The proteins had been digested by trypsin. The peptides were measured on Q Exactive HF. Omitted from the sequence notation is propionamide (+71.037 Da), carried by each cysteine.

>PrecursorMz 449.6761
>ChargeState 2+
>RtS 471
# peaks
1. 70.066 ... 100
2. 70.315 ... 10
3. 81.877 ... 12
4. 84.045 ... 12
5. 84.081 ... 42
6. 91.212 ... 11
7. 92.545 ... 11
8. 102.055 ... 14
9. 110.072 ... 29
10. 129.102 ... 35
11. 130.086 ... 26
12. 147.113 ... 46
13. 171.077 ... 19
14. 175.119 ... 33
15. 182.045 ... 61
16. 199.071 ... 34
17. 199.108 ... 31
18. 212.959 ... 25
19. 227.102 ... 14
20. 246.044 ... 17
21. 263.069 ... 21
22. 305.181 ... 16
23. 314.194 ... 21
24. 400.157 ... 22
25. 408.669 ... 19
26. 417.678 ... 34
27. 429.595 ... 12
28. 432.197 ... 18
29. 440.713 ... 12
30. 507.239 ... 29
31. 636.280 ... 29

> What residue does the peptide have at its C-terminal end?
Lysine, K.

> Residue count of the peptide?
Residue count: 8.

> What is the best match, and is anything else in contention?
- DM[+15.9949]ESDSAK (almost certain)

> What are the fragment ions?
84.045 [imm(E-H2O)], 84.081 [imm(K-NH3)], 102.055 [imm(E)], 129.102 [y1-H2O], 130.086 [y1-NH3], 147.113 [y1], 199.071 [b2-CH4SO], 263.069 [b2], 305.181 [y3], 417.678 [p-CH4SO++], 507.239 [y5], 636.280 [y6]

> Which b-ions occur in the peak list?
b2.

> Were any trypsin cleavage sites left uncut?
It has none.

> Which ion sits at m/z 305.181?
That peak, m/z 305.181, is y3: the last 3 residues (SAK), charge 1+.

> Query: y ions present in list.
y1, y3, y5 and y6.